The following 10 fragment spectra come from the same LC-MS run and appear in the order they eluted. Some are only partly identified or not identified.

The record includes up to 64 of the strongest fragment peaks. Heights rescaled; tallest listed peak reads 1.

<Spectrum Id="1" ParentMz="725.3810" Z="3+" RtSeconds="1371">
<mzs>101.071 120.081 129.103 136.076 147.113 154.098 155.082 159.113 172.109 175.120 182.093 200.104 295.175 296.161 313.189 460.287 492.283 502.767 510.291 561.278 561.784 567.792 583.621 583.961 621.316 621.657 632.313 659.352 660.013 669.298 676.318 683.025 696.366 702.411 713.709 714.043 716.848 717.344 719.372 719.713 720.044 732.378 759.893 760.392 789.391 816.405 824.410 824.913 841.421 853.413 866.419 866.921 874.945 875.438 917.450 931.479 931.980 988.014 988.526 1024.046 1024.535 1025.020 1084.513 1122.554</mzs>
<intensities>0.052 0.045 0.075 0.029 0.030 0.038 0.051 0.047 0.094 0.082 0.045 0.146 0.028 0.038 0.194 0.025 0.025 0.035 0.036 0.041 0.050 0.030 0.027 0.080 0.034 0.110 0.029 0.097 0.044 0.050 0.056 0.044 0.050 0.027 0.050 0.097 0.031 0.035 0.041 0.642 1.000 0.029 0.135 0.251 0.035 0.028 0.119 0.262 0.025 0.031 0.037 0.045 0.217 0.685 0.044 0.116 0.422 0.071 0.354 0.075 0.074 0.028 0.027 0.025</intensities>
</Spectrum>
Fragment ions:
175.120	y1 +R
460.287	y4 +ITA
502.767	y9++
759.893	y14++
824.410	y15++ +E
874.945	y16++ +T
931.479	y17++ +L
988.014	y18++ +L
200.104	b2 +QA
313.189	b3 +L
866.419	y16-NH3++
182.093	b2-H2O
295.175	b3-H2O
296.161	b3-NH3
510.291	b5-NH3
696.366	b7-NH3
1024.535	b10-NH3
101.071	a1
172.109	a2
719.372	precursor-H2O+++
719.713	precursor-NH3+++
720.044	precursor-NH3+++ 13C
866.921	y16-NH3++ 13C
Rank 1: QALLTEGAKEEMGRAEITAR
Certainty: probable, 90%
Modified residues: none
Explained intensity: 48%
Protein: L-seryl-tRNA(Sec) selenium transferase (selA, A0A1M6J5Z7)

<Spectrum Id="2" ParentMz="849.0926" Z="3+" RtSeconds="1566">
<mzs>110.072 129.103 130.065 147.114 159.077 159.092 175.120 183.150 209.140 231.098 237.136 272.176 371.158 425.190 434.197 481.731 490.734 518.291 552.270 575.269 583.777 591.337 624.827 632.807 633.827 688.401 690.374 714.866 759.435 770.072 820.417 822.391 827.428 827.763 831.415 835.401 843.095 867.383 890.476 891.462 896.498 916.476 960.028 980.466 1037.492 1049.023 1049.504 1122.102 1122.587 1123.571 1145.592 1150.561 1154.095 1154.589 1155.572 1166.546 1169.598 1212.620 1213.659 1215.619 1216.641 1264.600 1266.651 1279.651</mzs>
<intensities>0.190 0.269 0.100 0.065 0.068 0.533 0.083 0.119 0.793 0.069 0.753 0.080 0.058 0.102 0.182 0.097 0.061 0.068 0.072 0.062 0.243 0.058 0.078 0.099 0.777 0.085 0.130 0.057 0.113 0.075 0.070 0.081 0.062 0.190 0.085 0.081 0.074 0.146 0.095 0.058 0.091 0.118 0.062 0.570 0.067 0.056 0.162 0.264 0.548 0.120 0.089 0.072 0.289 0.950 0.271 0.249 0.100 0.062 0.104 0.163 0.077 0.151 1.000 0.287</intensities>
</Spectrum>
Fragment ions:
147.114	y1 +K
518.291	y5
688.401	y7 +GI
759.435	y8 +A
896.498	y9 +H
1169.598	y12 +GTD
1266.651	y13 +P
633.827	y13++
690.374	y14++ +L
890.476	y17++ +TLW
867.383	b7
434.197	b7++
980.466	b8 +L
490.734	b8++
1166.546	b9 +W
583.777	b9++
129.103	y1-H2O
624.827	y13-H2O++
1049.023	y20-NH3++
425.190	b7-H2O++
481.731	b8-H2O++
575.269	b9-NH3++
1155.572	b21-H2O++
827.763	precursor-CH4SO+++
843.095	precursor-H2O+++
159.077	int. GT
371.158	int. PGTD
110.072	Imm-H
159.092	Imm-W
Rank 1: RM[Oxidation]QGYNTLWLPGTDHAGIATQAK
Certainty: confident, 99%
Modified residues: oxidation on M2
Explained intensity: 49%

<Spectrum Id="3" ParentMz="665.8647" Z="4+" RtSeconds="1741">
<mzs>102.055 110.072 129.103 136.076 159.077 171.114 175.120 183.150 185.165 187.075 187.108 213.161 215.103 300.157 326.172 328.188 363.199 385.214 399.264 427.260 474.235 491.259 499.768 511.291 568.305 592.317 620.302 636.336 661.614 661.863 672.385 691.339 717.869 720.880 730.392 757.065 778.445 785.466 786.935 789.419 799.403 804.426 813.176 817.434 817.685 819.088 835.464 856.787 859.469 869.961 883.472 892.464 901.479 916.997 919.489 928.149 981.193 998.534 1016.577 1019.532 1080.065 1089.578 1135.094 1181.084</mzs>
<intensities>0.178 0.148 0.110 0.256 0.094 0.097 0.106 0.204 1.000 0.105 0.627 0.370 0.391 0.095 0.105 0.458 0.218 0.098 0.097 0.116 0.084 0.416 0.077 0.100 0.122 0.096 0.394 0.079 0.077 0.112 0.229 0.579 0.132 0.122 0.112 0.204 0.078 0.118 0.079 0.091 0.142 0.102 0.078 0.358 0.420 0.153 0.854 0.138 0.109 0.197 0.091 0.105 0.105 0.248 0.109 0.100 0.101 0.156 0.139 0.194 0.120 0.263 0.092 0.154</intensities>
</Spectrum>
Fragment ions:
175.120	y1 +R
672.385	y6
785.466	y7 +L
720.880	b12++
869.961	b15++ +VAQ
102.055	Imm-E
110.072	Imm-H
Rank 1: IRREGQEDLTLEVAQHLGNNIVR
Certainty: possible, 60%

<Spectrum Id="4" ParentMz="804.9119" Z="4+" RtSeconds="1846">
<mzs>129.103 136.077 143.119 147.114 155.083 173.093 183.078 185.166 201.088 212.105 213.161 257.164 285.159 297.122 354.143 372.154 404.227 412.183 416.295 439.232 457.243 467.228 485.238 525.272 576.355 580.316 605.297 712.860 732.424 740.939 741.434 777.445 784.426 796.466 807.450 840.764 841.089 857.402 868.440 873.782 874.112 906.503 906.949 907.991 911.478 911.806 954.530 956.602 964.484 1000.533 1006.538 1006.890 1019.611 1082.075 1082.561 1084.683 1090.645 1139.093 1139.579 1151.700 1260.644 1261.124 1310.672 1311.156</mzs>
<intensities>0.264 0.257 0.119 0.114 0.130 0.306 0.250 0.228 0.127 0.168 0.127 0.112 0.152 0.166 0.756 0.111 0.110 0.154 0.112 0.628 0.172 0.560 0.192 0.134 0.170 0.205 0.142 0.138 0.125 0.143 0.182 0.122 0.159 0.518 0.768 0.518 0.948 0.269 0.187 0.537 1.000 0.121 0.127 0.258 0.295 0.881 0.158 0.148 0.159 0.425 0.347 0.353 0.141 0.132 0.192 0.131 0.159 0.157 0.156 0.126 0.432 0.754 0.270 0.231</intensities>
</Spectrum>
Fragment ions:
147.114	y1 +K
416.295	y4 +LGV
807.450	y7 +PMY
404.227	y7++
906.503	y8 +V
1019.611	y9 +L
1090.645	y10 +A
907.991	y17++
1000.533	y19++ +GQ
1082.075	y20++ +Y
1139.093	y21++ +N
1260.644	y24++ +GGE
840.764	y24+++
873.782	y25+++ +V
911.478	y26+++ +I
201.088	b2 +EA
372.154	b5 +GGG
485.238	b6 +I
129.103	y1-H2O
183.078	b2-H2O
297.122	b4-H2O
354.143	b5-H2O
467.228	b6-H2O
580.316	b7-H2O
1310.672	b27-H2O++
1311.156	b27-NH3++
173.093	a2
457.243	a6
185.166	int. IV-CO
213.161	int. IV
285.159	int. GGGI
136.077	Imm-Y
874.112	y25+++ 13C
911.806	y26+++ 13C
Rank 1: EAGGGIIVGGENYGQGSSREHAALVPMYLGVK
Certainty: probable, 90%
Modified residues: none
Explained intensity: 59%

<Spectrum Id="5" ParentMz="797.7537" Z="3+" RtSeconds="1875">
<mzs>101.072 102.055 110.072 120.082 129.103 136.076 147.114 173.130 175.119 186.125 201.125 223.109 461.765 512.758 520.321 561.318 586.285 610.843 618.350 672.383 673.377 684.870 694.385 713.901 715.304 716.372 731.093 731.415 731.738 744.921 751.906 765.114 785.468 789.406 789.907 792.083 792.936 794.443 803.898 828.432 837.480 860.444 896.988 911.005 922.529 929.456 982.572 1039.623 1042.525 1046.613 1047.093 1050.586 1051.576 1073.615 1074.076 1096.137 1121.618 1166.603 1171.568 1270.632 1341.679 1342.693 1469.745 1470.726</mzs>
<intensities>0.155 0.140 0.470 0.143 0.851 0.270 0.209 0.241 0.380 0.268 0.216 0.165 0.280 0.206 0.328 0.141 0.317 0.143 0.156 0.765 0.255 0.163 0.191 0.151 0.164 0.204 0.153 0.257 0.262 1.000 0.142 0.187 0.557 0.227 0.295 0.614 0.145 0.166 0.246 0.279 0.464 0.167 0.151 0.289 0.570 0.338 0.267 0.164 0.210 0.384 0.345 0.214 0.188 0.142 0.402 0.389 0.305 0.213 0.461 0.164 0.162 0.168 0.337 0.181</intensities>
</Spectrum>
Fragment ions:
175.119	y1 +R
672.383	y6
785.468	y7 +L
922.529	y8 +H
461.765	y8++
1050.586	y9 +Q
1121.618	y10 +A
561.318	y10++
610.843	y11++ +V
715.304	b6
1042.525	b9 +LTL
1171.568	b10 +E
586.285	b10++
1270.632	b11 +V
1341.679	b12 +A
1469.745	b13 +Q
803.898	b14++ +H
860.444	b15++ +L
512.758	b9-H2O++
792.083	precursor-NH3+++
101.072	Imm-Q
102.055	Imm-E
110.072	Imm-H
1342.693	b12 13C
Rank 1: REGQEDLTLEVAQHLGNNIVR
Certainty: probable, 90%
Modified residues: none
Explained intensity: 40%
Protein: ATP synthase subunit beta (atpD, A0A1M6HP77)

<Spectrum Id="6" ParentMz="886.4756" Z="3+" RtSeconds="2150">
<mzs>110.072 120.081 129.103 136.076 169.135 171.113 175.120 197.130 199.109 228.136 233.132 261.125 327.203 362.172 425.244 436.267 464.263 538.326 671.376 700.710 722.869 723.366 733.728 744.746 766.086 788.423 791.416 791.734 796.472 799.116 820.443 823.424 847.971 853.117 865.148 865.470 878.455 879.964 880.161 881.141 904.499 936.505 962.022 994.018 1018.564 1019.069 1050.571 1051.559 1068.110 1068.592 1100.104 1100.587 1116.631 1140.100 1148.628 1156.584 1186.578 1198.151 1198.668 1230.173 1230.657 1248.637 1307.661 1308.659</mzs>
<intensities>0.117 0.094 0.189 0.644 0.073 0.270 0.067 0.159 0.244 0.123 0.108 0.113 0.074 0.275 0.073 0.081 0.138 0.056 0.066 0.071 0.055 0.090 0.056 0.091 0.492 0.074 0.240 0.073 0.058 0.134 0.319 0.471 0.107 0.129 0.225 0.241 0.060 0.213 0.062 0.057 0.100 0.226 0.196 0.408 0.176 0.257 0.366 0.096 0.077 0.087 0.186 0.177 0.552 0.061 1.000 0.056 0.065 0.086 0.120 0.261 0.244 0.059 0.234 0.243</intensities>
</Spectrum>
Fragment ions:
175.120	y1 +R
823.424	y14++
879.964	y15++ +L
936.505	y16++ +L
994.018	y17++ +D
1050.571	y18++ +I
1100.104	y19++ +V
1148.628	y20++ +P
766.086	y20+++
1230.173	y21++ +Y
820.443	y21+++
199.109	b2 +TP
362.172	b3 +Y
671.376	b6 +PVI
788.423	y7-H2O
847.971	y15-CH4SO++
962.022	y17-CH4SO++
1018.564	y18-CH4SO++
1116.631	y20-CH4SO++
1140.100	y20-NH3++
1198.151	y21-CH4SO++
171.113	a2
169.135	int. PV-CO
197.130	int. PV
228.136	int. LGG
261.125	int. PY
425.244	int. PVID
538.326	int. PVIDL
136.076	Imm-Y
1019.069	y18-CH4SO++ 13C
Rank 1: TPYPVIDLLPEQKELDRLGGTM[Oxidation]R
Certainty: probable, 90%
Modified residues: oxidation on M22
Explained intensity: 66%
Protein: CTP synthase (pyrG, A0A1M6KBS1)

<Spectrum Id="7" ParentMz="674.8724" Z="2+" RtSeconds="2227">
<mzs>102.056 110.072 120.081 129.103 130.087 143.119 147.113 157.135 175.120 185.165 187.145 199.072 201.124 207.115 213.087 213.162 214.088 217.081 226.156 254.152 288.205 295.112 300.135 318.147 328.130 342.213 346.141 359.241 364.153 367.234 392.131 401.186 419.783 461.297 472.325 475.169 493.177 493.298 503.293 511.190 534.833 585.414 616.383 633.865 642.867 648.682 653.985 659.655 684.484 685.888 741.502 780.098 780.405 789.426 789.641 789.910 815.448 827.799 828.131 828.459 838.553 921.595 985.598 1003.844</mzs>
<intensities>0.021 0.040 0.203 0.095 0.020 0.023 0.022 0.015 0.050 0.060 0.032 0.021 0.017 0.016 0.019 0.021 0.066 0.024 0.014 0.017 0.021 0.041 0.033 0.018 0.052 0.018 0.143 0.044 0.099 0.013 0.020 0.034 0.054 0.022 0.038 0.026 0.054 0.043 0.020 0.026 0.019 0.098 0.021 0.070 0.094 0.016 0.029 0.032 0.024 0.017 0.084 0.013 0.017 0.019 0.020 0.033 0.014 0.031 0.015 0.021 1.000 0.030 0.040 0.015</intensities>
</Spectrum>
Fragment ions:
175.120	y1 +R
288.205	y2 +I
359.241	y3 +A
472.325	y4 +L
585.414	y5 +L
684.484	y6 +V
741.502	y7 +G
838.553	y8 +P
419.783	y8++
985.598	y9 +M[Oxidation]
493.298	y9++
217.081	b2 +ES
364.153	b3 +F
511.190	b4 +M[Oxidation]
342.213	y3-NH3
921.595	y9-CH4SO
199.072	b2-H2O
346.141	b3-H2O
493.177	b4-H2O
102.056	a1
185.165	int. VL-CO
213.162	int. VL
254.152	int. PGV
295.112	int. FM[Oxidation]
367.234	int. PGVL
401.186	int. M[Oxidation]PGV
120.081	Imm-F
Rank 1: ESFM[Oxidation]PGVLLAIR
Certainty: confident, 99%
Modified residues: oxidation on M4
Explained intensity: 69%
Protein: 4-hydroxy-tetrahydrodipicolinate reductase (dapB, A0A1M6B6A5)

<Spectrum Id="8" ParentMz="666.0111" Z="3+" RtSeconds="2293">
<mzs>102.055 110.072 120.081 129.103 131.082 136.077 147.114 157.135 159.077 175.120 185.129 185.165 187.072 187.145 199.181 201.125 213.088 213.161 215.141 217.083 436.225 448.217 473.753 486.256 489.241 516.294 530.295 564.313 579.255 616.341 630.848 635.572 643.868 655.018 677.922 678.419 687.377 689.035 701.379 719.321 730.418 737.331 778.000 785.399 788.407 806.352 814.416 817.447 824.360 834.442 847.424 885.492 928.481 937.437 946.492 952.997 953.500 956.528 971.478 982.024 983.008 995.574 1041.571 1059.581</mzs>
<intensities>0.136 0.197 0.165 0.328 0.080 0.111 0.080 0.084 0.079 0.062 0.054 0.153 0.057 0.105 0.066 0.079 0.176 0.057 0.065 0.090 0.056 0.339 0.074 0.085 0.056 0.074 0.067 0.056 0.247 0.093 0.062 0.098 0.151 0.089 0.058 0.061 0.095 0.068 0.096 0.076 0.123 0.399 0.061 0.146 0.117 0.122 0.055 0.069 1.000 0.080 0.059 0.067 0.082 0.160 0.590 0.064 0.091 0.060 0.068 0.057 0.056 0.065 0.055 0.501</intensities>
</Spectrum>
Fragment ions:
448.217	y4
579.255	y5 +M
737.331	y7 +AS
824.360	y8 +S
937.437	y9 +L
730.418	b6
817.447	b7 +S
946.492	b8 +E
473.753	b8++
1059.581	b9 +L
530.295	b9++
217.083	y2-H2O
719.321	y7-H2O
806.352	y8-H2O
928.481	b8-H2O
995.574	b9-CH4SO
1041.571	b9-H2O
131.082	int. SA-CO
159.077	int. SA
201.125	int. IS
489.241	int. VM[Oxidation]EI
102.055	Imm-E
Rank 1: IKVM[Oxidation]EISELLSASMGRES
Certainty: probable, 90%
Modified residues: oxidation on M4
Explained intensity: 54%
Protein: Fe-S oxidoreductase (SAMN02745219_03061, A0A1M6L5A7)

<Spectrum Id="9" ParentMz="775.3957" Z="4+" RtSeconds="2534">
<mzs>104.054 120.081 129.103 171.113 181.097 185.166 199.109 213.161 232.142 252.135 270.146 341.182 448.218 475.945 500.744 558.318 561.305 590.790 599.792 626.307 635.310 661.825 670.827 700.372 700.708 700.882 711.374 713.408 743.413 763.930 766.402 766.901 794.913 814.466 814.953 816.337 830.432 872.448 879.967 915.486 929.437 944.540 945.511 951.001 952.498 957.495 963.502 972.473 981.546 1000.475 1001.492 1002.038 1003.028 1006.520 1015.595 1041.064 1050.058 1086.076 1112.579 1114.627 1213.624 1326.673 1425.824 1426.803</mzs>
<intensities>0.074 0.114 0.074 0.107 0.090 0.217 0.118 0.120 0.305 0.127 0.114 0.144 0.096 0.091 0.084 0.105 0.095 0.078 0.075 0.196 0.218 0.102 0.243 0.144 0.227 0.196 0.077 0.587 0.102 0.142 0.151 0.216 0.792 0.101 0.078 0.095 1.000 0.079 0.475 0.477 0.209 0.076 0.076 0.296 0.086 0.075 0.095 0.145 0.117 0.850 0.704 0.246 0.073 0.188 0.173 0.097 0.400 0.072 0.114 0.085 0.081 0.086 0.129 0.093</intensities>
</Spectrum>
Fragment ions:
232.142	y2 +GR
448.218	y4 +TD
561.305	y5 +L
558.318	y10++
700.882	y13++ +GLD
766.402	y14++ +M
794.913	y15++ +G
830.432	y16++ +A
879.967	y17++ +V
915.486	y18++ +A
951.001	y19++ +A
1050.058	y21++ +PT
700.372	y21+++
929.437	b9
1000.475	b10 +A
500.744	b10++
599.792	b12++ +PT
635.310	b13++ +A
670.827	b14++ +A
1213.624	y11-NH3
590.790	b12-H2O++
626.307	b13-H2O++
661.825	b14-H2O++
972.473	a10
171.113	int. AV
181.097	int. PT-H2O
199.109	int. PT
252.135	int. APT-H2O
270.146	int. APT
341.182	int. APTA
104.054	Imm-M
700.708	y21+++ 13C
766.901	y14++ 13C
Rank 1: GGPGMREMLAPTAAVAGMGLDRDVALLTDGR
Certainty: probable, 90%
Modified residues: none
Explained intensity: 64%
Protein: Dihydroxy-acid dehydratase (ilvD, A0A1M6E5L9)
Another precursor seems to contribute: VLAETRPDVMVDFTTPDVVAENIKTALR, charge 4, m/z 775.92; its peaks: b2 213.161, b9 981.546, y9 1015.595, b10 1112.579, b12 1326.673

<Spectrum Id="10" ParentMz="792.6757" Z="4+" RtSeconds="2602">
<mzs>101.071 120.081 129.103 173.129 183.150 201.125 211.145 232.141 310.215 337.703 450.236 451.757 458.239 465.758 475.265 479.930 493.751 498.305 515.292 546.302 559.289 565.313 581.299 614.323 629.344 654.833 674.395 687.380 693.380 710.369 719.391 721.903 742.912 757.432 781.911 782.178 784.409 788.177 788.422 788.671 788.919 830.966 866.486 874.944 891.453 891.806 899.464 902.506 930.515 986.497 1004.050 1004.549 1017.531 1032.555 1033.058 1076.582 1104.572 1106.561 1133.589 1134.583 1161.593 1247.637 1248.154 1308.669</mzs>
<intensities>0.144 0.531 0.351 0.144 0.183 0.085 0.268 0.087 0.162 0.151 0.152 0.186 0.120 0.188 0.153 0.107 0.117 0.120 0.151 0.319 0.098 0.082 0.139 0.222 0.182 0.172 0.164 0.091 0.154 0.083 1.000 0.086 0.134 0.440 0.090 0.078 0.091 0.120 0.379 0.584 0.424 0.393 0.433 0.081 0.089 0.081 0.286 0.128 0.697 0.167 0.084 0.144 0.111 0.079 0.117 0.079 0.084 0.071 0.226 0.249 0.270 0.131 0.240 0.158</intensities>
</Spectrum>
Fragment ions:
475.265	y4
546.302	y5 +A
674.395	y6 +K
337.703	y6++
902.506	y8 +LD
451.757	y8++
1017.531	y9 +D
1104.572	y10 +S
1161.593	y11 +G
581.299	y11++
1308.669	y12 +F
654.833	y12++
498.305	b4
721.903	b12++
757.432	b13++ +A
830.966	b14++ +F
866.486	b15++ +A
930.515	b16++ +Q
1004.050	b17++ +F
1032.555	b18++ +G
1133.589	b20++ +SD
1247.637	b22++ +LD
458.239	y4-NH3
788.177	precursor-H2O++++
788.422	precursor-NH3++++
101.071	Imm-Q
120.081	Imm-F
788.671	precursor-NH3++++ 13C
788.919	precursor-NH3++++ 13C2
1004.549	b17++ 13C
1033.058	b18++ 13C
Rank 1: LRLDLAQYRELAAFAQFGSDLDKATQAR
Certainty: probable, 90%
Modified residues: none
Explained intensity: 56%

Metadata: Sampled organism(s): Desulfofundulus sp. TPOSR. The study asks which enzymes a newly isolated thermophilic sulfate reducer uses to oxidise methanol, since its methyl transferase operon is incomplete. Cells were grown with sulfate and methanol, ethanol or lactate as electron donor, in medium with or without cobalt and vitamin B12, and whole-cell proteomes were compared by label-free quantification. Experimental condition: strain: TPOSR (DSM 110707); genome: GCF_011393055.1; material: cells; treatment: lactate (20 mM) as electron donor; time: mid-exponential phase. The proteins underwent trypsin digestion. Instrument = Orbitrap Exploris 480; fragmentation = HCD.